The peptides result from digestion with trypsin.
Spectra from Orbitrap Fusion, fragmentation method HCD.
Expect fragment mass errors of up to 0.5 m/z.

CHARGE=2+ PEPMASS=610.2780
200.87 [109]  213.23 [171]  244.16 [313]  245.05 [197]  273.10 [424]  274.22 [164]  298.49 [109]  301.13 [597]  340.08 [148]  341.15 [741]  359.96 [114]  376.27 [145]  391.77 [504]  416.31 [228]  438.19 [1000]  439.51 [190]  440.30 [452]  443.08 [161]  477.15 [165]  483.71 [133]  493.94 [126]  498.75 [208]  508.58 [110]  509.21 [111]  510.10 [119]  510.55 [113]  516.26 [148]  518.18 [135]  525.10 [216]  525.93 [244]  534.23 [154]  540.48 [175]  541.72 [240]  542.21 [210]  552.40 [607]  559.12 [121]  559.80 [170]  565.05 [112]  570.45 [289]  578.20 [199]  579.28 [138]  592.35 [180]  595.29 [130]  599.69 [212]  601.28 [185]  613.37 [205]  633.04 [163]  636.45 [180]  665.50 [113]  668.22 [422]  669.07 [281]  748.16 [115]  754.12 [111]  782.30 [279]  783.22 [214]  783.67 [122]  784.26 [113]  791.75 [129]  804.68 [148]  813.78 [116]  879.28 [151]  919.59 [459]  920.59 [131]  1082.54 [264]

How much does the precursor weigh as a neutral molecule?
The value is 1218.541 Da, the product of (m/z − 1.00728) and 2.

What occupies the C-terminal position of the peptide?
It is lysine (K).

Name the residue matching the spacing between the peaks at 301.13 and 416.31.
Observed 115.18, residue mass 115.03, matched to aspartate (D).

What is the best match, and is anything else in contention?
- HYDHDNPPPK [99%]

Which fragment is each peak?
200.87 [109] [unassigned]  213.23 [171] [unassigned]  244.16 [313] [y2]  245.05 [197] [unassigned]  273.10 [424] [a2]  274.22 [164] [unassigned]  298.49 [109] [unassigned]  301.13 [597] [b2]  340.08 [148] [unassigned]  341.15 [741] [y3]  359.96 [114] [unassigned]  376.27 [145] [unassigned]  391.77 [504] [b6 2+]  416.31 [228] [b3]  438.19 [1000] [y4]  439.51 [190] [unassigned]  440.30 [452] [b7 2+]  443.08 [161] [unassigned]  477.15 [165] [unassigned]  483.71 [133] [unassigned]  493.94 [126] [unassigned]  498.75 [208] [unassigned]  508.58 [110] [unassigned]  509.21 [111] [unassigned]  510.10 [119] [unassigned]  510.55 [113] [unassigned]  516.26 [148] [unassigned]  518.18 [135] [unassigned]  525.10 [216] [unassigned]  525.93 [244] [unassigned]  534.23 [154] [unassigned]  540.48 [175] [unassigned]  541.72 [240] [y9 2+]  542.21 [210] [unassigned]  552.40 [607] [y5]  559.12 [121] [unassigned]  559.80 [170] [unassigned]  565.05 [112] [unassigned]  570.45 [289] [unassigned]  578.20 [199] [unassigned]  579.28 [138] [unassigned]  592.35 [180] [unassigned]  595.29 [130] [unassigned]  599.69 [212] [unassigned]  601.28 [185] [precursor-H2O 2+]  613.37 [205] [unassigned]  633.04 [163] [unassigned]  636.45 [180] [unassigned]  665.50 [113] [unassigned]  668.22 [422] [b5]  669.07 [281] [unassigned]  748.16 [115] [unassigned]  754.12 [111] [unassigned]  782.30 [279] [b6]  783.22 [214] [unassigned]  783.67 [122] [unassigned]  784.26 [113] [unassigned]  791.75 [129] [unassigned]  804.68 [148] [unassigned]  813.78 [116] [unassigned]  879.28 [151] [b7]  919.59 [459] [y8]  920.59 [131] [y8 M+1]  1082.54 [264] [y9]

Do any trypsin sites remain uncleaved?
Zero missed sites.

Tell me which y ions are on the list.
y2, y3, y4, y5, y8 and y9.

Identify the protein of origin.
Splicing factor Cactin (CTN, F4I2J8), residues 620 to 629; it is shared, with other genes numbering 2.

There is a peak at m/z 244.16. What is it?
Peak m/z 244.16 -> y2: the last 2 residues (PK), charge 1+.